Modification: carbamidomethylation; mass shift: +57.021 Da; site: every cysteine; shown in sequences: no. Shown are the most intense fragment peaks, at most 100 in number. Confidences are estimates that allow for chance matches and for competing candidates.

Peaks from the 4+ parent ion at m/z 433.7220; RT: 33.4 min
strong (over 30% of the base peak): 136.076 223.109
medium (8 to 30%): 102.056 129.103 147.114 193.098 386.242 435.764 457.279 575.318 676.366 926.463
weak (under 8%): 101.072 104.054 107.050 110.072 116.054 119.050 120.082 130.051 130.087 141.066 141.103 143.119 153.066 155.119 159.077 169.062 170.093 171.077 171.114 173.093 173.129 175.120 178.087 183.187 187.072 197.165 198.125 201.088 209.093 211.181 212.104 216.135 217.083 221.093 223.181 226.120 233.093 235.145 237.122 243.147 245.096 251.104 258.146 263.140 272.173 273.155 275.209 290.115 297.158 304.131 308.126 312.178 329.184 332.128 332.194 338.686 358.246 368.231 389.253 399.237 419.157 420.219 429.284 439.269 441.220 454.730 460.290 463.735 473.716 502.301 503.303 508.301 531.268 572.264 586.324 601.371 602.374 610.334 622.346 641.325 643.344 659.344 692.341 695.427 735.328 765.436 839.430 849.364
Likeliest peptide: KSGLAEGYSYTDANKK, probability 0.99
Modified residues: none
Calculated mass: 1730.8475 Da
Mass error: +6.6 ppm
Intensity explained: 69%
Cleavages seen: 14 of 15
Source protein: Cytochrome c (CYC1, P53698)
Taxon: Candida albicans
Interpreted peaks: 102.06 (immonium E); 129.10 (y1-H2O); 130.09 (y1-NH3); 136.08 (immonium Y); 143.12 (int. GL-CO); 147.11 (y1); 159.08 (int. EG-CO); 169.06 (int. EG-H2O); 171.11 (int. GL); 173.09 (int. AE-CO); 187.07 (int. EG); 193.10 (int. GY-CO); 198.13 (b2-H2O); 201.09 (int. AE); 216.14 (b2); 217.08 (int. TD); 221.09 (int. GY); 223.11 (int. YS-CO); 233.09 (int. YS-H2O); 243.15 (int. NK); 251.10 (int. YS); 258.15 (int. SGL); 273.16 (b3); 275.21 (y2); 290.12 (int. GYS-H2O); 308.13 (int. GYS); 329.18 (int. SGLA); 338.69 (y6++); 358.25 (a4); 368.23 (b4-H2O); 386.24 (b4); 389.25 (y3); 420.22 (y7++); 429.28 (a5); 439.27 (b5-H2O); 454.73 (y8-H2O++); 457.28 (b5); 460.29 (y4); 463.74 (y8++); 575.32 (y5); 586.32 (b6); 643.34 (b7); 659.34 (y6-NH3); 676.37 (y6); 839.43 (y7); 926.46 (y8)

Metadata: Sample organism: Candida albicans. Conditions of this sample: material: isolated mitochondria; extract: FASP trypsin digest. Proteins were subjected to digestion with trypsin. Instrument and fragmentation method: LTQ Orbitrap Elite, HCD.